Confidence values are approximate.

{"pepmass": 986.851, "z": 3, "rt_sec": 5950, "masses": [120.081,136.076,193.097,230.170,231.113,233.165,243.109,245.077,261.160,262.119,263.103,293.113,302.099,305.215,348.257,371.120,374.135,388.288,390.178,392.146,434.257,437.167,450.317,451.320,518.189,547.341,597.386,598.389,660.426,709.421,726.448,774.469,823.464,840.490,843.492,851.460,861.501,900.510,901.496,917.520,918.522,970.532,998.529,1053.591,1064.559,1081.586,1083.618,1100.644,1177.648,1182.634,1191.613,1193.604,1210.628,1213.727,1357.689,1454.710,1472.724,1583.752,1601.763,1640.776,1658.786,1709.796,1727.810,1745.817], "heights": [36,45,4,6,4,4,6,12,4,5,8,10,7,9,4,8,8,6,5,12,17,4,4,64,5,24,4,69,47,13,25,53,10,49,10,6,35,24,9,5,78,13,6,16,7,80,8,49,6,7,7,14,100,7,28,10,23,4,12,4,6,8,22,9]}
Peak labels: 451.320 is y1 +K(tmtpro), 598.389 is y2 +F, 726.448 is y3 +Q, 840.490 is y4 +N, 1100.644 is y6 +IF, 1213.727 is y7 +I, 434.257 is b1 +(tmtpro)-E, 547.341 is b2 +L, 660.426 is b3 +L, 774.469 is b4 +N, 861.501 is b5 +S, 918.522 is b6 +G, 1081.586 is b7 +Y, 1210.628 is b8 +E, 1357.689 is b9 +F, 1472.724 is b10 +D, 1601.763 is b11 +E, 1658.786 is b12 +G, 1745.817 is b13 +S, 709.421 is y3-NH3, 823.464 is y4-NH3, 970.532 is y5-NH3, 1083.618 is y6-NH3, 843.492 is b5-H2O, 900.510 is b6-H2O, 901.496 is b6-NH3, 1064.559 is b7-NH3, 1193.604 is b8-NH3, 1454.710 is b10-H2O, 1583.752 is b11-H2O, 1640.776 is b12-H2O, 1727.810 is b13-H2O, 1053.591 is a7, 1182.634 is a8, 233.165 is int(IF-CO), 243.109 is int(NQ), 245.077 is int(DE), 261.160 is int(IF), 262.119 is int(FN), 263.103 is int(FD), 293.113 is int(YE), 302.099 is int(DEG), 374.135 is int(EFD-H2O), 390.178 is int(FNQ), 392.146 is int(EFD), 437.167 is int(SGYE), 120.081 is imm. F, 136.076 is imm. Y, 305.215 is whole tag
Best match: (tmtpro)-ELLNSGYEFDEGSIIFNQFK(tmtpro)
Certainty: secure
Monoisotopic mass: 2957.5308 Da | Matched intensity: 93% | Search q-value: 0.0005 | Measured neutral mass: 2957.531 Da | Peptide ends: one end was not made by the enzyme | Residues the ladder does not order: I15-F16

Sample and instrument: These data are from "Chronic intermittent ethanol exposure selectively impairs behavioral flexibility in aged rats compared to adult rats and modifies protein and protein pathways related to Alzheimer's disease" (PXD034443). Species sampled: Rattus norvegicus. The sample: material: hippocampus; time: aged (70 weeks old at start); tmt mix: ethanol gavage and water gavage rats; fraction: 3. Protease: trypsin. The data come from Q Exactive HF.